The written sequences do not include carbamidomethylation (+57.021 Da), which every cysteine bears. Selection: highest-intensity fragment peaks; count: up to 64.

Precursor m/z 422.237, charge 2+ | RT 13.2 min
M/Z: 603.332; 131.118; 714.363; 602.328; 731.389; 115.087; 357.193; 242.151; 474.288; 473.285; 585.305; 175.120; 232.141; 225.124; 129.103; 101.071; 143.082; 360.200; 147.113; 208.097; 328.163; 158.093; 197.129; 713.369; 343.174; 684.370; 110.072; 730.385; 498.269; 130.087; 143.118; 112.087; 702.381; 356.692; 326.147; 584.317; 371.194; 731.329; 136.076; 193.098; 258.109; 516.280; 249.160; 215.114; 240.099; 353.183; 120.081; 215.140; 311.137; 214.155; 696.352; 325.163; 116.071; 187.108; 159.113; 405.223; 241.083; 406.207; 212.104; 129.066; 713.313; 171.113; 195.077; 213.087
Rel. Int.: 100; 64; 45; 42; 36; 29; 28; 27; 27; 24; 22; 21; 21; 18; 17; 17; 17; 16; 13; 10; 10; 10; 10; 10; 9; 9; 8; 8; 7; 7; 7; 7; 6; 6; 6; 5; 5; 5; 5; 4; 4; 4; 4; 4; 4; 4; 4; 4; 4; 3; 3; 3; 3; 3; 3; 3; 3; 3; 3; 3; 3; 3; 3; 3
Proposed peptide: LQELQGR
Match confidence: very likely, 95%
Lower-ranked matches: LQEIQGR, long shot, 5%
These differ only by I and L, which have the same mass.
Calculated monoisotopic mass: 842.4610 Da
Bond coverage: 6 of 6
Measured neutral mass: 842.459 Da
Order not fixed by the main ion series: none
Labelled peaks (top candidate): 101.071 is Q immonium | 112.087 is R-NH3 immonium | 158.093 is y1-NH3 | 175.120 is y1 | 214.155 is a2 | 215.114 is y2-NH3 | 225.124 is b2-NH3 | 232.141 is y2 | 242.151 is b2 | 343.174 is y3-NH3 | 353.183 is b3-H2O | 356.692 is y6-H2O²⁺ | 360.200 is y3 | 371.194 is b3 | 473.285 is y4 | 584.317 is y5-H2O | 585.305 is y5-NH3 | 602.328 is y5 | 730.385 is y6

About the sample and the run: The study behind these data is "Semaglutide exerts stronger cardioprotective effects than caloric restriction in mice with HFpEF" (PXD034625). In terms of species, the sample is from Mus musculus. Experimental condition: material: blood plasma. Proteins were digested with trypsin. Frag. method: HCD.